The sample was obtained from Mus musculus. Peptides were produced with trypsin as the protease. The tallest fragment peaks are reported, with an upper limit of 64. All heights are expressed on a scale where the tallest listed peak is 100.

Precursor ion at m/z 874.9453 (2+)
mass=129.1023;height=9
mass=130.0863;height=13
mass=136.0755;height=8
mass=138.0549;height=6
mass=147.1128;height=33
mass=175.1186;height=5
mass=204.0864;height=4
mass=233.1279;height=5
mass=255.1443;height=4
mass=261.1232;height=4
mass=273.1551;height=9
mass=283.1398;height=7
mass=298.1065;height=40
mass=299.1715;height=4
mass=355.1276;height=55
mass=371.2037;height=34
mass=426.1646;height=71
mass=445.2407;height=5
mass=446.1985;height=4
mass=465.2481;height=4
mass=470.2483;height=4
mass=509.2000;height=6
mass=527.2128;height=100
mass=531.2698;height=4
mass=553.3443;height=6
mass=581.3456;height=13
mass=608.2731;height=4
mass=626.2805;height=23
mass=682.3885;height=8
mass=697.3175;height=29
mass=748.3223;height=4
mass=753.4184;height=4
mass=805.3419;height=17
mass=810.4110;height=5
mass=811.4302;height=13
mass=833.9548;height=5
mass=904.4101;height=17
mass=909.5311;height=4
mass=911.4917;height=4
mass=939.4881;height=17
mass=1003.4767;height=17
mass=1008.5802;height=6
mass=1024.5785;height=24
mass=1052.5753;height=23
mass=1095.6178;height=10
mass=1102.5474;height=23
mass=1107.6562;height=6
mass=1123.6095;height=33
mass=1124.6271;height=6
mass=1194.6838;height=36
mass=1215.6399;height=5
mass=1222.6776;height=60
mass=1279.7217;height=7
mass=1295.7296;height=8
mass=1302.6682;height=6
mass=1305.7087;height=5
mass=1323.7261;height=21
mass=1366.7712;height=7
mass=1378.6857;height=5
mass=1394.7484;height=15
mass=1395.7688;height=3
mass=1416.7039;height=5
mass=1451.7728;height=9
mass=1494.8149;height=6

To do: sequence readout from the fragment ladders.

Precursor neutral mass is 1747.876 Da (m/z 874.9453, charge state 2+).

y fragments, read from the C-terminus, starting with one water and one proton (19.018):
y1 147.1128: +128.0950 = K
y2 298.1065: +150.9937 = C(+47.98)
y3 355.1276: +57.0211 = G
y4 426.1646: +71.0370 = A
y5 527.2128: +101.0482 = T
y6 626.2805: +99.0677 = V
y7 697.3175: +71.0370 = A
y 1378.6857: +681.3682 = residues not identified by this step
Step from the final y ion to the whole peptide (MH+): 370.20 = residues not identified by this step

Beginning at a proton (1.007), read the b ions from the N-terminus:
b 371.2037: +370.1964 = residues not identified by this step
b 581.3456: +210.1419 = tentatively L/I + P, order unknown
b 682.3885: +101.0429 = T
b 811.4302: +129.0417 = E
b 939.4881: +128.0579 = Q
b 1052.5753: +113.0872 = L/I
b 1123.6095: +71.0342 = A
b 1222.6776: +99.0681 = V
b 1323.7261: +101.0485 = T
b 1451.7728: +128.0467 = tentatively Q, or A + G, order unknown
Last b ion to whole peptide (MH+, less water): 279.10 = residues not identified by this step

These singly charged ions give only part of the sequence: [370.1964][210.1419]TEQLAVTAGC[Trioxidation]K. L = Leu or Ile.

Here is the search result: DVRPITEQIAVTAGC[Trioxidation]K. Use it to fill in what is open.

- DVR: calculated 370.196, observed 370.1964
- PI: calculated 210.137, observed 210.1419
Peptide mass: 1747.877 Da (calculated).

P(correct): 90%
Peak assignments:
129.1023	y1-H2O
130.0863	y1-NH3
147.1128	y1
298.1065	y2
355.1276	y3
371.2037	b3
426.1646	y4
470.2483	b8 2+
509.2000	y5-H2O
527.2128	y5
553.3443	a5
581.3456	b5
608.2731	y6-H2O
626.2805	y6
682.3885	b6
697.3175	y7
811.4302	b7
911.4917	a8
939.4881	b8
1024.5785	a9
1052.5753	b9
1095.6178	a10
1123.6095	b10
1194.6838	a11
1222.6776	b11
1295.7296	a12
1305.7087	b12-H2O
1323.7261	b12
1378.6857	y13
1451.7728	b14